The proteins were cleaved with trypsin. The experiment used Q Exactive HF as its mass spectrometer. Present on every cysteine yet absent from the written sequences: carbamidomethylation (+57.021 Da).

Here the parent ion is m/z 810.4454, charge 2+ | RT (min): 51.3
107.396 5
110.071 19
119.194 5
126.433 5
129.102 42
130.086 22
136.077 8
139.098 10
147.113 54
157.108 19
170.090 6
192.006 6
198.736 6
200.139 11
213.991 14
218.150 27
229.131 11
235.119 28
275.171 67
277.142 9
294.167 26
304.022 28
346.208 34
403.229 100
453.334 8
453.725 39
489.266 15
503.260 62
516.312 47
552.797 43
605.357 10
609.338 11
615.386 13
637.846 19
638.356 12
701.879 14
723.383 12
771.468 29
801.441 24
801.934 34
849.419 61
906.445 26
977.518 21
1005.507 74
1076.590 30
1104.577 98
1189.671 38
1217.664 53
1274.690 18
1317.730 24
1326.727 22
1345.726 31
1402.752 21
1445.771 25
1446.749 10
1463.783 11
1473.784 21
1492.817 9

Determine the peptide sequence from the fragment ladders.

From precursor m/z 810.4454 and charge 2+, the neutral mass comes to 1618.876 Da.

Stepping through the y ions from the C-terminus, beginning from water plus a proton (19.018):
y1 147.113: +128.095 = K
y2 218.150: +71.037 = A
y3 275.171: +57.021 = G
y4 346.208: +71.037 = A
y5 403.229: +57.021 = G
y6 516.312: +113.083 = L/I
y7 615.386: +99.074 = V
y ion 771.468: +156.082 = a gap (could be R, or G + V, in either order)
y ion 1326.727: +555.259 = a gap, left open
y ion 1463.783: +137.056 = H
Subtract the last y ion from the whole peptide (MH+): 156.10 = R

The b ladder begins at 1.007 (a proton) and is read from the N-terminus:
b2 294.167: +293.160 = a gap (could be H + R, in either order)
b ion 605.357: +311.190 = a gap, left open
b ion 849.419: +244.062 = a gap (could be D + E, in either order)
b ion 906.445: +57.026 = G
b ion 1005.507: +99.062 = V
b ion 1104.577: +99.070 = V
b ion 1217.664: +113.087 = L/I
b ion 1274.690: +57.026 = G
b ion 1345.726: +71.036 = A
b ion 1402.752: +57.026 = G
b ion 1473.784: +71.032 = A
Taking water and the last b ion from MH+ leaves 128.09 = K

Putting the steps together: RH[311.190 Da][244.062 Da]GVVLGAGAK. This is not a full sequence. L stands for leucine or isoleucine, which have the same mass.

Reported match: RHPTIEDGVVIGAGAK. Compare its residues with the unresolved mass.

- PTI: calculated 311.185, observed 311.190
- ED: calculated 244.070, observed 244.062
Calculated mass 1618.879 Da; observed 1618.876 Da.

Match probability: 99%
Interpreted peaks:
403.229 → y5+
1104.577 → b10+
1005.507 → b9+
275.171 → y3+
503.260 → b9++
849.419 → b7+
147.113 → y1+
1217.664 → b11+
516.312 → y6+
552.797 → b10++
129.102 → y1-H2O+
453.725 → b8++
1189.671 → a11+
346.208 → y4+
801.934 → precursor-NH3++
1345.726 → b13+
1076.590 → a10+
771.468 → y9+
235.119 → int(HP)
218.150 → y2+
906.445 → b8+
294.167 → b2+
1445.771 → y15-H2O+
801.441 → precursor-H2O++
1317.730 → a13+
1326.727 → y14+
130.086 → y1-NH3+
1402.752 → b14+
977.518 → a9+
1473.784 → b15+
637.846 → b12++
110.071 → imm. H
1274.690 → b12+
701.879 → b14++
615.386 → y7+
723.383 → y15-H2O++
609.338 → b11++
200.139 → y2-H2O+
1463.783 → y15+
605.357 → b5+
1446.749 → y15-NH3+
277.142 → b2-NH3+